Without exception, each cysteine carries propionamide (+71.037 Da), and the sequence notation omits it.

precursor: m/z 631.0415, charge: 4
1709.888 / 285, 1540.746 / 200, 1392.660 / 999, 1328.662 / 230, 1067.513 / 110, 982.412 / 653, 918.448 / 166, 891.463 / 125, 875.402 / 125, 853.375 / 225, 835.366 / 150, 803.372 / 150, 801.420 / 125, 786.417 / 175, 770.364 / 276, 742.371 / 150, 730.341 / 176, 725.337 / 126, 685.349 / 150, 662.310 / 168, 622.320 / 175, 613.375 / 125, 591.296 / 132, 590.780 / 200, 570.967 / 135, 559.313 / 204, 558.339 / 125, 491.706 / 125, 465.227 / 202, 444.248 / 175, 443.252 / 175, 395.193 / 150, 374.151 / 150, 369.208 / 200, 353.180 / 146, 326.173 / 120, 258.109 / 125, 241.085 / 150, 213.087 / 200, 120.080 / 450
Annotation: {"y12+": 1392.660, "b8+": 982.412, "F immonium": 120.080, "y13++": 770.364, "y12-CH4SO+": 1328.662, "b7+": 853.375, "int PD": 213.087, "y6+": 730.341, "b7-H2O+": 835.366, "b5-H2O+": 591.296, "b8++": 491.706, "y9+": 1067.513}
Ranked matches:
  M(ox)KFSVDEEFPDLSLHNNHM(ox)AK - 0.90
Modifications: oxidation on M1 and oxidation on M19; Formula: C109H165N29O36S2; Theoretical neutral mass: 2520.1413 Da; Error: -1.8 ppm; Backbone bonds with an ion: 5 of 20; Source protein: creatine kinase (ckmb, A0A8C4FDU7); Position in protein: 16-36; Observed mass: 2520.137 Da; Stretches of unproven order: M1-E7, P10-L12, S13-H15, N16-K21

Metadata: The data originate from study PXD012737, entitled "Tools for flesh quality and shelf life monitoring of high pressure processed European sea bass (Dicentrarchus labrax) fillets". The sample originates from Dicentrarchus labrax. The study tests how high pressure processing (600 MPa, 25 °C, 5 min) affects the quality and shelf life of European sea bass fillets stored at 2 °C, compared with unprocessed control fillets. Label-free SWATH-MS proteomics was run on pooled myofibrillar and sarcoplasmic protein extracts from control and processed fillets after short-term and long-term storage. Recorded for this sample: run type: pooled QC. Digestion protease: trypsin. Instrument for these spectra: TripleTOF 5600.